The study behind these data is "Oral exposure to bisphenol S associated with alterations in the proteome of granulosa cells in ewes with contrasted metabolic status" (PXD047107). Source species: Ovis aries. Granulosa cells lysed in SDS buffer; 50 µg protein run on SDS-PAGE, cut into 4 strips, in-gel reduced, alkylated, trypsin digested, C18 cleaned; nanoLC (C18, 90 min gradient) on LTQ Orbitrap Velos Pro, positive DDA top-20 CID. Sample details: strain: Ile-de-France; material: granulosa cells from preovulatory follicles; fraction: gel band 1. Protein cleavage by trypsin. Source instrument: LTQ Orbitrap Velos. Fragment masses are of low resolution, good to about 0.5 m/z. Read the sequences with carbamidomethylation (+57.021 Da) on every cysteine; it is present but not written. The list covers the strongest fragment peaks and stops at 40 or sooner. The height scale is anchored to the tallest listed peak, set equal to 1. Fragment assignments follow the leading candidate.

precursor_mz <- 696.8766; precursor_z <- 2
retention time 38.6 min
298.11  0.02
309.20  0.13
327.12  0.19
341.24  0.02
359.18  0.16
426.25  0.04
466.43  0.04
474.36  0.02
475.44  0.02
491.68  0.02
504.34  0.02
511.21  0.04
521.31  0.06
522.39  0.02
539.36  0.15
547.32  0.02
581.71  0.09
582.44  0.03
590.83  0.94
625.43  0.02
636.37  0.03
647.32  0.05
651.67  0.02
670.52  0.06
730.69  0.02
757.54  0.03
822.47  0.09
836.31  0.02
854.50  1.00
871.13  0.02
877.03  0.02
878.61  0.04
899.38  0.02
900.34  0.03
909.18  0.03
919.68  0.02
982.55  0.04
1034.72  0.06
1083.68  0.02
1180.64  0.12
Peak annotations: {"327.12": "y6-18(2+) or y6-17(2+)", "341.24": "y3-18", "359.18": "y3", "474.36": "y4", "521.31": "b5-18", "539.36": "b5", "581.71": "y11-18(2+)", "590.83": "y11(2+)", "636.37": "b6", "647.32": "y12(2+)", "670.52": "y6", "757.54": "y7", "854.50": "y8", "919.68": "b9", "982.55": "y9", "1034.72": "b10", "1180.64": "y11"}
Sequences that fit:
1. VLPTQPSPVDPSR: confident
Elemental formula: C61H101N17O20
Theoretical neutral mass: 1391.7409 Da
Error: -1.6 ppm
Backbone bonds with an ion: 8 of 12
Measured neutral mass: 1391.739 Da
Order not fixed by the main ion series: P3-T4, P8-V9, P11-R13